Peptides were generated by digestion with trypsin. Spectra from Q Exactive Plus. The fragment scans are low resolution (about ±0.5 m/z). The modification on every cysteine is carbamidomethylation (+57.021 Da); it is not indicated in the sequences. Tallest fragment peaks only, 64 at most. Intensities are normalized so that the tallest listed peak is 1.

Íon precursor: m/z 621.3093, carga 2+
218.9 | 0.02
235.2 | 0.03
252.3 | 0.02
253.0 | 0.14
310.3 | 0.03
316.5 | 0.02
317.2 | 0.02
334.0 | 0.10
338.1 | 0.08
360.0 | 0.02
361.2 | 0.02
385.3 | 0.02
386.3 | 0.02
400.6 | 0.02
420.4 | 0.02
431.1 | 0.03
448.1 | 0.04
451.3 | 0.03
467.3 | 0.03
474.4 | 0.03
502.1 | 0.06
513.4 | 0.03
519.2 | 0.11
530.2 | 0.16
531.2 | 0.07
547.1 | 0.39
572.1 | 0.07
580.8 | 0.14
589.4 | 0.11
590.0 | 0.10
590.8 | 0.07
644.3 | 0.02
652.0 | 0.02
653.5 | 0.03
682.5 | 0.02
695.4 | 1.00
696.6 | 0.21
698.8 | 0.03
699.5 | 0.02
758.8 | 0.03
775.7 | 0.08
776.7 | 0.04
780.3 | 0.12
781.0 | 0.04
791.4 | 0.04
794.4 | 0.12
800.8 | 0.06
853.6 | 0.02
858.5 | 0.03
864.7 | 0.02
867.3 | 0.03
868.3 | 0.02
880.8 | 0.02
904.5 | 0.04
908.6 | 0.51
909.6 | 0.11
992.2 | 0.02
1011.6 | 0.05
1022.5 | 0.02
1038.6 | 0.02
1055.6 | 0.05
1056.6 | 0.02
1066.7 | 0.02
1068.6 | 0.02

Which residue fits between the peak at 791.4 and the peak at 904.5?
Gap of 113.1 observed, consistent with residue mass 113.1 for leucine or isoleucine (L/I).

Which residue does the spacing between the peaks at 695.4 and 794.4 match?
Here the gap is 99.0, a match for valine (V) with its residue mass of 99.1.

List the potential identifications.
WM[Oxidation]NVPFIYR, 0.99

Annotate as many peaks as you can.
b2 at 334.0; y2 at 338.1; b3-NH3 at 431.1; b3 at 448.1; y3 at 451.3; a4 at 519.2; b4-NH3 at 530.2; b4-NH3 isotope at 531.2; b4 at 547.1; y5 at 695.4; y5 isotope at 696.6; b6 at 791.4; y6 at 794.4; b7 at 904.5; y7 at 908.6; y7 isotope at 909.6; y8 at 1055.6; y8 isotope at 1056.6

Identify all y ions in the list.
y2, y3, y5, y6, y7 and y8.

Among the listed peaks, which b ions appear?
b2, b3, b4, b6 and b7.